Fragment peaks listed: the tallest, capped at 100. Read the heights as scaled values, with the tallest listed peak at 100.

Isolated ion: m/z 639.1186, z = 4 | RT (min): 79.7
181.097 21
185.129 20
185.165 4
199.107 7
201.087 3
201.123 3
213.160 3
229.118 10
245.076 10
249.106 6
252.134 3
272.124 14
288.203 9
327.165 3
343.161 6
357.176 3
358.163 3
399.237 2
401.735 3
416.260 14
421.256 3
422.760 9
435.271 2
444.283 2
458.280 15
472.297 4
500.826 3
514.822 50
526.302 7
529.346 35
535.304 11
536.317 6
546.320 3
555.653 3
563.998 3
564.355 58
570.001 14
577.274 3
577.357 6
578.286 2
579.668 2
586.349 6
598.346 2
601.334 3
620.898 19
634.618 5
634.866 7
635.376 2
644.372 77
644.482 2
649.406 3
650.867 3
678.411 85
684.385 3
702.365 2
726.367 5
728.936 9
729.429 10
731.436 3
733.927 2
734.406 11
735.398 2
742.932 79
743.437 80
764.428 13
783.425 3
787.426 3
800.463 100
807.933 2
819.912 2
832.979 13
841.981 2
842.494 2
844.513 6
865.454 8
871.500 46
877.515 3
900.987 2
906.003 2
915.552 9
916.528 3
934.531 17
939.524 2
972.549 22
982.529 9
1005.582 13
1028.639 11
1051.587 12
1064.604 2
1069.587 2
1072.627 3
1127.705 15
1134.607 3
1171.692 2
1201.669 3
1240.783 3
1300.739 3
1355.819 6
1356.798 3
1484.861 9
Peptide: ALVHRPQILVLDEPTAGVDIQLR (confidence 0.99)
Formula: C114H193N33O33
Precursor mass error: +0.6 ppm
Intensity explained: 77%
Backbone bonds with an ion: 18 of 22
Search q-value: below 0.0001
Species: Paracoccus denitrificans
Precursor neutral mass: 2552.445 Da
Fragment assignments: 181.097 internal-PT-H2O, 185.129 b2+, 185.165 internal-LV-CO, 199.107 internal-PT, 201.123 internal-LD-CO, 213.160 internal-LV, 229.118 internal-LD, 245.076 internal-DE, 288.203 y2+, 327.165 internal-PTAG, 357.176 internal-DIQ, 358.163 internal-LDE, 399.237 y3-NH3+, 401.735 b7++, 416.260 y3+, 421.256 b4+, 458.280 b8++, 514.822 b9++, 526.302 y10-H2O++, 529.346 y4+, 535.304 y10++, 564.355 b10++, 577.357 b5+, 620.898 b11++, 634.618 parent-H2O++++, 634.866 parent-NH3++++, 644.372 y5+, 678.411 b12++, 733.927 b13-H2O++, 742.932 b13++, 743.437 y6+, 800.463 y7+, 832.979 b15-H2O++, 841.981 b15++, 871.500 y8+, 915.552 b8+, 972.549 y9+, 1028.639 b9+, 1051.587 y10-H2O+, 1127.705 b10+, 1240.783 b11+, 1355.819 b12+, 1484.861 b13+
Probable second peptide in the scan: AAEAGLDLTFLR/2 at m/z 638.85, with 272.124 b3+, 343.161 b4+, 435.271 y3+, 536.317 y4+, 649.406 y5+, 764.428 y6+, 877.515 y7+, 934.531 y8+

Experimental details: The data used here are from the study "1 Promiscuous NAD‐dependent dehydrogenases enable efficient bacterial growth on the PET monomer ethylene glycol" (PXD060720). The sample was obtained from Paracoccus denitrificans SD1. Conditions of this sample: material: cells. Proteins were proteolysed with trypsin. Spectra were recorded on Orbitrap Exploris 480 using HCD fragmentation.